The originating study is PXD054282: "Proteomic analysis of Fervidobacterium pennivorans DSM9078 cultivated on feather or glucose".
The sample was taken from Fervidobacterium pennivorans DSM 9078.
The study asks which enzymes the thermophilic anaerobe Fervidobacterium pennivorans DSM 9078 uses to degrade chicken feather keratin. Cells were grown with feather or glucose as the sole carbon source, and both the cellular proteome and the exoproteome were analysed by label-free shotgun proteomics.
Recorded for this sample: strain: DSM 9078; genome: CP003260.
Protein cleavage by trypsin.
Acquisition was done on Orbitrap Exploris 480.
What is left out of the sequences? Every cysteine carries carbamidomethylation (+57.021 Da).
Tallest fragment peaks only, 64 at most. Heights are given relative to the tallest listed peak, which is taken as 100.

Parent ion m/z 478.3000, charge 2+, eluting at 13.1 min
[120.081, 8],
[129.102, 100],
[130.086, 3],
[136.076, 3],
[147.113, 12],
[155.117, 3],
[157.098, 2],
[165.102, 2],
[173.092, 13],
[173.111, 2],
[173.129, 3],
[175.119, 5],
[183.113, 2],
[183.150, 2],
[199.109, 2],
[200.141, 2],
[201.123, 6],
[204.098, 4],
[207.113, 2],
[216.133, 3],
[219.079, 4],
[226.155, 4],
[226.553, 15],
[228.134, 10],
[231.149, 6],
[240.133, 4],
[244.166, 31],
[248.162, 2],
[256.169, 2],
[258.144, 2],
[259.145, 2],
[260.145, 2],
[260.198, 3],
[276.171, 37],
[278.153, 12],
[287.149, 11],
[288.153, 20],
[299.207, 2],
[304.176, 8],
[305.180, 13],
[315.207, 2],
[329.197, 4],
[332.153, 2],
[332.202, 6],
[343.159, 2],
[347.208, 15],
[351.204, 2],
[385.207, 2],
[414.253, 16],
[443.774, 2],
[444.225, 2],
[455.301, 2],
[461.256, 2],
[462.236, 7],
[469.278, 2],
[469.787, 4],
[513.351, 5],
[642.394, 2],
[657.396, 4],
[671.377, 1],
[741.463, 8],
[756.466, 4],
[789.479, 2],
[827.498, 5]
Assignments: 147.113 -> y1 +K; 244.166 -> y2 +P; 657.396 -> y6; 329.197 -> y6++; 756.466 -> y7 +V; 827.498 -> y8 +A; 414.253 -> y8++; 200.141 -> b2 +KA; 299.207 -> b3 +V; 455.301 -> b5 +GV; 129.102 -> y1-H2O; 130.086 -> y1-NH3; 226.155 -> y2-H2O; 183.113 -> b2-NH3; 469.787 -> parent-NH3++
Likeliest peptide: KAVGVEKPK (99%)
Modified residues: none; Calculated monoisotopic mass: 954.5862 Da; Precursor error: -0.8 ppm; From protein: Phosphotransacetylase (Ferpe_0345, H9UAE3); Position in protein: 162-170; Order not shown by the fragments: G4-V5, E6-K7